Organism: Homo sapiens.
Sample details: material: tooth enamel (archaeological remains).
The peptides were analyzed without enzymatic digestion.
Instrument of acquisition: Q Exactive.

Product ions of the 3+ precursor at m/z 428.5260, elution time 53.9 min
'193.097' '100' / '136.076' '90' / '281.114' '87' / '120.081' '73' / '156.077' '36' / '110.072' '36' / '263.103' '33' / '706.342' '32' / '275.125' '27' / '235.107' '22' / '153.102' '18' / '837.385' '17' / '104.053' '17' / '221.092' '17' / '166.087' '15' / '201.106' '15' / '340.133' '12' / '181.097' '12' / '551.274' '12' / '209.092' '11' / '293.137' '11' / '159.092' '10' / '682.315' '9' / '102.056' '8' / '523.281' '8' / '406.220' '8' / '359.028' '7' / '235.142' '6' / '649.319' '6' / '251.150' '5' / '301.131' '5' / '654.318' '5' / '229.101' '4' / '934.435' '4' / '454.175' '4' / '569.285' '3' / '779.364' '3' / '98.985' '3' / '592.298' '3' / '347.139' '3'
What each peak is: 156.077: y(1) +H | 293.137: y(2) +H | 406.220: y(3) +L | 592.298: y(4) +W | 649.319: y(5) +G | 706.342: y(6) +G | 837.385: y(7) +M | 934.435: y(8) +P | 221.092: b(2) +GY | 275.125: y(2)-18 | 193.097: a(2) | 201.106: int. PM-28 | 229.101: int. PM | 251.150: int. LH | 301.131: int. GGW | 102.056: E immonium | 104.053: M immonium | 110.072: H immonium | 136.076: Y immonium | 159.092: W immonium
Assignment: GYEPMGGWLHH
Probability correct: 99%
Explained intensity: 57%
Backbone bonds with an ion: 9 of 10
Observed mass: 1282.556 Da